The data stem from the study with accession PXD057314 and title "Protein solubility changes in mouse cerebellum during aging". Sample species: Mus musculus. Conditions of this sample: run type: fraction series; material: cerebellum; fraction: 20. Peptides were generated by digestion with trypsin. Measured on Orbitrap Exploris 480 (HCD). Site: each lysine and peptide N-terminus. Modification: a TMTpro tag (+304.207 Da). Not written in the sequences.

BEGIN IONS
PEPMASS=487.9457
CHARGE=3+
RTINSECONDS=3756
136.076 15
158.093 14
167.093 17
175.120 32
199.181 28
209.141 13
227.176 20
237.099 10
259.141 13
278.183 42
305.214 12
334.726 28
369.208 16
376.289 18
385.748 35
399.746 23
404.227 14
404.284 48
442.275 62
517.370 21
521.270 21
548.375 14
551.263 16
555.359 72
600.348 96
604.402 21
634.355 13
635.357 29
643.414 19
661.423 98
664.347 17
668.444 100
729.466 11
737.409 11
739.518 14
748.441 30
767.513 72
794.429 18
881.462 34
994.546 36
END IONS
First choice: VLSGHLM[Oxidation]QTR
Posterior probability: 0.99
Elemental formula: C56[13C]7H109N17[15N]2O18S | Monoisotopic mass: 1460.8094 Da | Organism: Mus musculus | Residues whose order the peaks leave open: Q8-T9
Peak annotations:
- 158.093: y(1)-NH3
- 175.120: y(1)
- 259.141: y(2)-NH3
- 305.214: whole tag
- 376.289: a(1)
- 399.746: b(5)²⁺
- 404.227: y(3)
- 404.284: b(1)
- 517.370: b(2)
- 551.263: y(4)
- 600.348: y(5)-CH4SO
- 604.402: b(3)
- 635.357: b(9)-H2O²⁺
- 643.414: b(4)-H2O
- 661.423: b(4)
- 664.347: y(5)
- 737.409: y(6)-CH4SO
- 794.429: y(7)-CH4SO
- 881.462: y(8)-CH4SO
- 994.546: y(9)-CH4SO